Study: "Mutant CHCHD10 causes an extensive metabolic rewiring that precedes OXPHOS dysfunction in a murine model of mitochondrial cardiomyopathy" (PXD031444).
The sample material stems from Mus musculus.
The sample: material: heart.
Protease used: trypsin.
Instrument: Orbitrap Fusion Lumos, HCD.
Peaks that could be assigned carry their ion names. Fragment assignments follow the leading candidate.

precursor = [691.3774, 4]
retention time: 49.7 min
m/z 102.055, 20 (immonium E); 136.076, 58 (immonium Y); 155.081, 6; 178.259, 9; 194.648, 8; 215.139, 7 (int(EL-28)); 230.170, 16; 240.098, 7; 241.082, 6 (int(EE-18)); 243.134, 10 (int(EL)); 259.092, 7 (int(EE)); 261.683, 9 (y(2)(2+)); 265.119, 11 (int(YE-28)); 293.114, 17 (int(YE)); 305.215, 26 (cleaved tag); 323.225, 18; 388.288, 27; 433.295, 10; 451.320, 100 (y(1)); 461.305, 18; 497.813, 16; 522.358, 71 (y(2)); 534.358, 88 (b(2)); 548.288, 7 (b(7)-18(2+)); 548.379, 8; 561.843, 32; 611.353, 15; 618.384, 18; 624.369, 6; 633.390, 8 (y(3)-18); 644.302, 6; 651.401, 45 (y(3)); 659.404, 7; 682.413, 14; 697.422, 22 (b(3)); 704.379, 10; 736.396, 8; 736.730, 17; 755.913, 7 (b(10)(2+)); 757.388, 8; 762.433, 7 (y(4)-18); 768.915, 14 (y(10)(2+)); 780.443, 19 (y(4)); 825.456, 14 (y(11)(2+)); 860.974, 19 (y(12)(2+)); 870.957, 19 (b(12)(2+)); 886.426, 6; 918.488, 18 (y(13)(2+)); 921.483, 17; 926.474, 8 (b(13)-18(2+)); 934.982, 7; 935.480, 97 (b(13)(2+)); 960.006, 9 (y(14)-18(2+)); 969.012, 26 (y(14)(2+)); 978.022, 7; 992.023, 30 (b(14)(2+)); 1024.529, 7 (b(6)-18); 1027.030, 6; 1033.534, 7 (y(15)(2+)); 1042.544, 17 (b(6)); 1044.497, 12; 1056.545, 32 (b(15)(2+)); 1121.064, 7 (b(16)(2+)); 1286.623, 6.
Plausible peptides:
1. TK[+304.2071]YETDAIQRTEELEEAK[+304.2071] (0.99)
Mods: a TMTpro tag on K2 and a TMTpro tag on K18
Molecular formula: C107[13C]14H198N26[15N]4O42
Precursor mass error: +6.3 ppm
Share of listed intensity explained: 71%
Backbone bonds with an ion: 14 of 17
Measured neutral mass: 2761.480 Da
Order taken from the database: T1-K2, Q9-R10, T11-E12